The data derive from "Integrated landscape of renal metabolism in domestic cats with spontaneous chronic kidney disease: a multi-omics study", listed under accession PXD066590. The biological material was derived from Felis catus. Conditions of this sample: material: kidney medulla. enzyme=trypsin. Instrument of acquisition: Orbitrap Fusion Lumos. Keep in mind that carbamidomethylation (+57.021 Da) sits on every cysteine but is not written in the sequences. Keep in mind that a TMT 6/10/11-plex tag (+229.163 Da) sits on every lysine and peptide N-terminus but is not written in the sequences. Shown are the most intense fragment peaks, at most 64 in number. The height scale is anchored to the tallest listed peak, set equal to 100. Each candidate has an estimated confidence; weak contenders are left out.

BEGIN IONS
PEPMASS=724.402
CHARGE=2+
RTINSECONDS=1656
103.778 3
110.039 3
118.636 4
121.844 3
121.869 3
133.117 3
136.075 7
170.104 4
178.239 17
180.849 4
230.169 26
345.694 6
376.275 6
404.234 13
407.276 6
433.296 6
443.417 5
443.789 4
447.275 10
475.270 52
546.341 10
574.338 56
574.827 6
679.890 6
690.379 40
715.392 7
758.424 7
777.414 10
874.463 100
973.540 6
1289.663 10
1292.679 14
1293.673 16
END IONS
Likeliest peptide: SSAVPSPCGK, very high
Molecular formula: C56[13C]8H108N14[15N]2O19S; Calculated mass: 1446.7906 Da; Bond coverage: 7 of 9; Source protein: Very long-chain specific acyl-CoA dehydrogenase, mitochondrial (ACADVL, A0ABI7XNW4); Location: 230-239; Taxon: Felis catus
Fragment ions:
ion	m/z
y1+	376.275
y2+	433.296
y4+	690.379
y5+	777.414
y6+	874.463
y7+	973.540
b2+	404.234
b3+	475.270
b4+	574.338
b6+	758.424
a3+	447.275
a4+	546.341
precursor-H2O++	715.392
intact tag	230.169